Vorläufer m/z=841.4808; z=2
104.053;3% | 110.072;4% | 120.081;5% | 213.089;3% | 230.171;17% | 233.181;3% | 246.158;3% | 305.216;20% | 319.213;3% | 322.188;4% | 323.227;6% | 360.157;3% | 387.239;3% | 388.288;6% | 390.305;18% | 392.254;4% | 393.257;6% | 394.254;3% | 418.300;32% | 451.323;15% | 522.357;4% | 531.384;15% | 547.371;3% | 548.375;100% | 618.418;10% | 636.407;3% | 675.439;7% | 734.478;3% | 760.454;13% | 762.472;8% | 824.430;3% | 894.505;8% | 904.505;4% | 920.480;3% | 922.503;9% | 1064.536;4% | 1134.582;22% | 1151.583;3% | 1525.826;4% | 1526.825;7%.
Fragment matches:
451.323: y1
548.375: y2
760.454: y4
920.480: y5
1064.536: y7
1151.583: y8
418.300: b1
531.384: b2
618.418: b3
675.439: b4
762.472: b5
922.503: b6
1134.582: b8
390.305: a1
734.478: a5
894.505: a6
213.089: int(PD)
305.216: tag ion
Assignment: (+304.21)-ILSGSC(+57.02)PDPK(+304.21) - very strong, 99%
Monoisotopic mass: 1680.9366 Da; Precursor mass error: +6.2 ppm; Backbone bonds with an ion: 8 of 9; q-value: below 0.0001; Protein match: Deubiquitinating protein VCPIP1 (Vcpip1, Q8CDG3); Position in protein: 43-52; Organism: Mus musculus

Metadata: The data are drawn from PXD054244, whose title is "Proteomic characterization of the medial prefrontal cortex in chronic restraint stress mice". Taxon: Mus musculus. Conditions of this sample: material: medial prefrontal cortex. The sample was digested using trypsin. Run on Orbitrap Fusion Lumos.